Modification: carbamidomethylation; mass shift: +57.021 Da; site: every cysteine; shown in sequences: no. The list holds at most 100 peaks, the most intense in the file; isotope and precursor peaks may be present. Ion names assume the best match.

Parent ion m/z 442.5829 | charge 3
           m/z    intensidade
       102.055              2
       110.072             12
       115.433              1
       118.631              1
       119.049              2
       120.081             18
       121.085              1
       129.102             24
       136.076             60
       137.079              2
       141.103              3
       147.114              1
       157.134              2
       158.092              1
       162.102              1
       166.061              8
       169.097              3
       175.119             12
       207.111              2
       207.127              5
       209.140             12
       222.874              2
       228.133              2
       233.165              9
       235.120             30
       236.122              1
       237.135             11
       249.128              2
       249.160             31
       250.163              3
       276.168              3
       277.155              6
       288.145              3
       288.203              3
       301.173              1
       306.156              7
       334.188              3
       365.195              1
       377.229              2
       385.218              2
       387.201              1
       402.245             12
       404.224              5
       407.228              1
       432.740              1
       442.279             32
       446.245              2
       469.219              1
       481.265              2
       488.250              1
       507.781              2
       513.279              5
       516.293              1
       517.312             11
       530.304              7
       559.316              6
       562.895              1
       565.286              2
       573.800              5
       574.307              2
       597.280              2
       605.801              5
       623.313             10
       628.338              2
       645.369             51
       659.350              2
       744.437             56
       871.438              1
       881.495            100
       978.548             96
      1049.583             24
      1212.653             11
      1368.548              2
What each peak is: 175.119 y_1 +R; 276.168 y_2 +T; 404.224 y_3 +Q; 517.312 y_4 +L; 645.369 y_5 +Q; 744.437 y_6 +V; 881.495 y_7 +H; 978.548 y_8 +P; 1049.583 y_9 +A; 1212.653 y_10 +Y; 277.155 b_2 +LY; 158.092 y_1-NH3; 387.201 y_3-NH3; 628.338 y_5-NH3; 432.740 y_7-NH3++; 481.265 y_8-NH3++; 516.293 y_9-H2O++; 249.160 a_2; 141.103 internal-AP-CO; 169.097 internal-AP; 207.127 internal-PH-CO; 209.140 internal-HV-CO; 228.133 internal-VQ; 235.120 internal-PH; 237.135 internal-HV; 306.156 internal-APH; 334.188 internal-PHV; 365.195 internal-HVQ; 469.219 internal-YAPH; 110.072 Imm-H; 136.076 Imm-Y; 137.079 Imm-Y isotope; 236.122 internal-PH isotope; 250.163 a_2 isotope
What it could be:
#1 LYAPHVQLQTR (confident)
Formula: C60H96N18O16 | Error: +1.3 ppm | Bond coverage: 10 of 10 | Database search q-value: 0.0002 | Organism: Sordaria macrospora | Order not shown by the fragments: none

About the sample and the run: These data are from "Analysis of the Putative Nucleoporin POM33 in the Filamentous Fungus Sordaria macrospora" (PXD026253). Taxonomy: Sordaria macrospora. Sample details: material: mycelium; medium: biomalt maize medium (BMM), liquid; time: 3 days growth; extract: anti-TagRFP-T pulldown, in-gel tryptic digest. Proteolysis was carried out with trypsin. The spectra were recorded on Q Exactive HF. The peak lists were processed by MaxQuant, which moves fragments of known charge to their 1+ m/z.